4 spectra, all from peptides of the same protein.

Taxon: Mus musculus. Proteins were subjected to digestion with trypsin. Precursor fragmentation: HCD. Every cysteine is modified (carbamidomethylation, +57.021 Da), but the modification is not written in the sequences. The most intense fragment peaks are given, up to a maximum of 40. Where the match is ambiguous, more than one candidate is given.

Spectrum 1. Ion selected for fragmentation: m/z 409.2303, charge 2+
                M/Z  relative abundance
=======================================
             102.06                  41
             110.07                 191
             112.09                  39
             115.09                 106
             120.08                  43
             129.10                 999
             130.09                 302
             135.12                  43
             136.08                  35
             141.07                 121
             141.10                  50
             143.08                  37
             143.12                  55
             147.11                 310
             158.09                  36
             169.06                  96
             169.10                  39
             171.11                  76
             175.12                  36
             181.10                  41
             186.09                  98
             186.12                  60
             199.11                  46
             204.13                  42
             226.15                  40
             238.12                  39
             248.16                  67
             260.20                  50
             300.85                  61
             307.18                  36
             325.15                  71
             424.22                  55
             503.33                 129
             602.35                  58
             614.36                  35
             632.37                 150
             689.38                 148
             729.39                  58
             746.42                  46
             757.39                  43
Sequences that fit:
  ANESRLK [0.99]
Annotated peaks: 102.06 -> immonium E, 112.09 -> immonium R-NH3, 129.10 -> y1-H2O, 130.09 -> y1-NH3, 147.11 -> y1, 158.09 -> a2, 169.06 -> b2-NH3, 186.09 -> b2, 260.20 -> y2, 503.33 -> y4, 614.36 -> y5-H2O, 632.37 -> y5, 729.39 -> y6-NH3, 746.42 -> y6

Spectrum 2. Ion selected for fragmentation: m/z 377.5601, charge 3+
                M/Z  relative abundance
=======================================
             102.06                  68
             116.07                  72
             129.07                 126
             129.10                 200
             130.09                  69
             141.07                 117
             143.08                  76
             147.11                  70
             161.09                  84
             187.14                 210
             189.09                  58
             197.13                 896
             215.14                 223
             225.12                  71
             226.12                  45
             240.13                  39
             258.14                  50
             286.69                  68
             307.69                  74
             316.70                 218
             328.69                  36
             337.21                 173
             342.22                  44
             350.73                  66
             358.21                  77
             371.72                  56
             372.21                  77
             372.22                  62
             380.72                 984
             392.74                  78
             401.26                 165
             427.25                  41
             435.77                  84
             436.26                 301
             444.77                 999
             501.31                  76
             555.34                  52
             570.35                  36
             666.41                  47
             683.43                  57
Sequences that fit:
  ELSTLRRQK [0.99]
Annotated peaks: 102.06 -> a1, 129.10 -> y1-H2O, 130.09 -> y1-NH3, 147.11 -> y1, 215.14 -> a2, 225.12 -> b2-H2O, 258.14 -> y2-NH3, 342.22 -> y5-NH3++, 350.73 -> y5++, 392.74 -> y6-NH3++, 401.26 -> y6++, 435.77 -> y7-H2O++, 436.26 -> y7-NH3++, 444.77 -> y7++, 501.31 -> y8++, 570.35 -> y4-NH3, 683.43 -> y5-NH3

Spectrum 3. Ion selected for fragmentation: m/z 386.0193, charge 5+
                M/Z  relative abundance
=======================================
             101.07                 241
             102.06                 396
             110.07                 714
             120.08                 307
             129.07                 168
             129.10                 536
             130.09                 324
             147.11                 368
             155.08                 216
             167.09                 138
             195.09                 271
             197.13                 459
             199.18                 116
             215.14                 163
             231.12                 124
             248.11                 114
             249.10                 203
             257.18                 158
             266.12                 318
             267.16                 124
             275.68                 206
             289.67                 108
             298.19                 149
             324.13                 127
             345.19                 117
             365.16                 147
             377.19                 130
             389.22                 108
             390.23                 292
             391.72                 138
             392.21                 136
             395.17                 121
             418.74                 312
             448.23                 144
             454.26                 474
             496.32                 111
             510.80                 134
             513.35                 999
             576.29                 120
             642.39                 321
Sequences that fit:
  KHQALQAEIAGHEPRIK [0.99]
Annotated peaks: 101.07 -> immonium Q, 102.06 -> immonium E, 110.07 -> immonium H, 129.07 -> internal-AG, 129.10 -> y1-H2O, 130.09 -> y1-NH3, 147.11 -> y1, 167.09 -> internal-GH-CO, 195.09 -> internal-GH, 257.18 -> y4++, 266.12 -> internal-HQ, 289.67 -> b5++, 324.13 -> internal-GHE, 345.19 -> b6-NH3++, 377.19 -> b3-NH3, 389.22 -> b7++, 390.23 -> y6++, 395.17 -> internal-AGHE, 418.74 -> y7++, 448.23 -> b4-NH3, 454.26 -> y8++, 496.32 -> y4-NH3, 510.80 -> y9++, 513.35 -> y4, 642.39 -> y5

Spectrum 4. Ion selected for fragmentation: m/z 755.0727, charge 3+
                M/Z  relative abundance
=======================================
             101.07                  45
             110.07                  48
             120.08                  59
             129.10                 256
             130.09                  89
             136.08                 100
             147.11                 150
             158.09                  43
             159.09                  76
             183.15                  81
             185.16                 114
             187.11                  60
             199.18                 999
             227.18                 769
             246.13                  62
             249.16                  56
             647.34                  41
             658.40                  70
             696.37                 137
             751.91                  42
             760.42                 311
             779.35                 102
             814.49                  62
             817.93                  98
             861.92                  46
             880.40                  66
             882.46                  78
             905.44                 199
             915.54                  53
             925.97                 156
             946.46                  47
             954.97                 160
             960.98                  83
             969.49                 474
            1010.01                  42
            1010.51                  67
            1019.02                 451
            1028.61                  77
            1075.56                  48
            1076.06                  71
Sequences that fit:
  LLVSSEDYGRDLTGVQNLRK [0.99]
Annotated peaks: 101.07 -> immonium Q, 129.10 -> y1-H2O, 130.09 -> y1-NH3, 136.08 -> immonium Y, 147.11 -> y1, 187.11 -> internal-VS, 199.18 -> a2, 227.18 -> b2, 658.40 -> y5, 751.91 -> y13-NH3++, 760.42 -> y13++, 814.49 -> y7, 817.93 -> y14++, 915.54 -> y8, 925.97 -> y16++, 960.98 -> y17-NH3++, 969.49 -> y17++, 1010.01 -> y18-H2O++, 1010.51 -> y18-NH3++, 1019.02 -> y18++, 1028.61 -> y9, 1075.56 -> y19++, 1076.06 -> y19++ 13C

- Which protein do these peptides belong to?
  Spectrin alpha chain, non-erythrocytic 1 (Sptan1, P16546).